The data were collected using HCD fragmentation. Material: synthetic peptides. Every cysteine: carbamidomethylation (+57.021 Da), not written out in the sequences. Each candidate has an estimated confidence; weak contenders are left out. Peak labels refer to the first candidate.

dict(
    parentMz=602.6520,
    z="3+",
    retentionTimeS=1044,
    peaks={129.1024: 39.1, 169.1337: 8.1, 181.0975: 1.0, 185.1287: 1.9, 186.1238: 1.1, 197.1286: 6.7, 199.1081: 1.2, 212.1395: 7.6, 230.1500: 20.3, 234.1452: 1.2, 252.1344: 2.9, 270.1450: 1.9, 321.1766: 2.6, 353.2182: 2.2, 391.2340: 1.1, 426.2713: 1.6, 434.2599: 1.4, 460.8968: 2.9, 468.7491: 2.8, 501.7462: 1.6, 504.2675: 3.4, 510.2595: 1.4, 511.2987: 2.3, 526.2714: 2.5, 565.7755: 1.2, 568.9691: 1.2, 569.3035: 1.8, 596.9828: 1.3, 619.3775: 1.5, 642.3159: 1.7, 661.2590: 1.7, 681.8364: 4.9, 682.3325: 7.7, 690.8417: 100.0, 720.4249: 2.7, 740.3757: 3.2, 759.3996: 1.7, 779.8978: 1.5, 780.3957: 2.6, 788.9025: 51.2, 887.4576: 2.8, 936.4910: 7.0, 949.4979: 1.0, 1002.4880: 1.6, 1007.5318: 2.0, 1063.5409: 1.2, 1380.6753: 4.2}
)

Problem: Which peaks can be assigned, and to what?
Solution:
234.15 y2
321.18 y3
434.26 y4
619.38 y6
720.42 y7
949.50 y9
1063.54 y10
642.32 y12 2+
1380.68 y13
690.84 y13 2+
740.38 y14 2+
788.90 y15 2+
526.27 y15 3+
568.97 y16 3+
230.15 b2
426.27 b4
129.10 y1-H2O
681.84 y13-H2O 2+
682.33 y13-NH3 2+
779.90 y15-H2O 2+
780.40 y15-NH3 2+
212.14 b2-H2O
169.13 int. PV-CO
186.12 int. GK
197.13 int. PV
661.26 int. PGYNND
569.30 y16 3+ iso1

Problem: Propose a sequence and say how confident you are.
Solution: TKPVPGYNNDTGKISSK
Certainty: 0.99
Alternatives: nothing close